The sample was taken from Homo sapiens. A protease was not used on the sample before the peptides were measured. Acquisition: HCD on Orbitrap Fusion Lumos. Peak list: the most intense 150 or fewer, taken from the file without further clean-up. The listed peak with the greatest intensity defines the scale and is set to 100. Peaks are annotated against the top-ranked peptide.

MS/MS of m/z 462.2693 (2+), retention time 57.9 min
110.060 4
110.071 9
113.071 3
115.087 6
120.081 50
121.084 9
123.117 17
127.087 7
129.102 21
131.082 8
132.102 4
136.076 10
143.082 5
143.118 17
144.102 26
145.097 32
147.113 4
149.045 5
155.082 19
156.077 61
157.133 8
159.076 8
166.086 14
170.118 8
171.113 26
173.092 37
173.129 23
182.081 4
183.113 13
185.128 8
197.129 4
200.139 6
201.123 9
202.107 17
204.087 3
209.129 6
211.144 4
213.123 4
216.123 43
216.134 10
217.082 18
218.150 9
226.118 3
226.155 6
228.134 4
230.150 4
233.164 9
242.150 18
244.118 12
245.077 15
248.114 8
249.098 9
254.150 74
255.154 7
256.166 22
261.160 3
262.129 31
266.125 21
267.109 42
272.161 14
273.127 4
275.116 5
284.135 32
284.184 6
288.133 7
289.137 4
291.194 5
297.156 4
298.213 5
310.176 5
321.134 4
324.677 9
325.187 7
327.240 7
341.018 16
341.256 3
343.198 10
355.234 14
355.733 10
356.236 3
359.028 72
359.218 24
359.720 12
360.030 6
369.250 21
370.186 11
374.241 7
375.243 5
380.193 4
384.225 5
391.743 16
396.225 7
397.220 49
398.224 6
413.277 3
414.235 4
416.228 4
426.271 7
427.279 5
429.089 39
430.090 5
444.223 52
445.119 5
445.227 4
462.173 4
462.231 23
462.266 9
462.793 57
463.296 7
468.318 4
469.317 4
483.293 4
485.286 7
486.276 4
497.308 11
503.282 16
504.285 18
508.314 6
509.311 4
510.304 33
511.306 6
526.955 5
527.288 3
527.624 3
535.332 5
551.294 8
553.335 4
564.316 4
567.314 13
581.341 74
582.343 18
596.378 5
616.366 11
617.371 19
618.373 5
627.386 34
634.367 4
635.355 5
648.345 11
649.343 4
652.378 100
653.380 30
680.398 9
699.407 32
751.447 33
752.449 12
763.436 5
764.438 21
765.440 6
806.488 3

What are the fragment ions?
156.077 y1 +H, 284.135 y2 +Q, 397.220 y3 +L, 510.304 y4 +I, 581.341 y5 +A, 652.378 y6 +A, 751.447 y7 +V, 173.092 b2 +AT, 272.161 b3 +V, 343.198 b4 +A, 414.235 b5 +A, 266.125 y2-H2O, 267.109 y2-NH3, 380.193 y3-NH3, 564.316 y5-NH3, 635.355 y6-NH3, 155.082 b2-H2O, 254.150 b3-H2O, 325.187 b4-H2O, 396.225 b5-H2O, 509.311 b6-H2O, 145.097 a2, 462.266 precursor^2+, 242.150 internal-VAA, 256.166 internal-AAI, 298.213 internal-AIL, 355.234 internal-ILQ, 369.250 internal-AAIL, 426.271 internal-AILQ, 110.071 H immonium, 255.154 b3-H2O isotope, 356.236 internal-ILQ isotope, 398.224 y3 isotope, 511.306 y4 isotope, 582.343 y5 isotope, 653.380 y6 isotope, 752.449 y7 isotope

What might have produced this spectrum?
ATVAAILQH (0.99)

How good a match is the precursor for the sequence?
The error is +0.5 ppm relative to the theoretical m/z of 462.2691.

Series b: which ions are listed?
b2, b3, b4 and b5.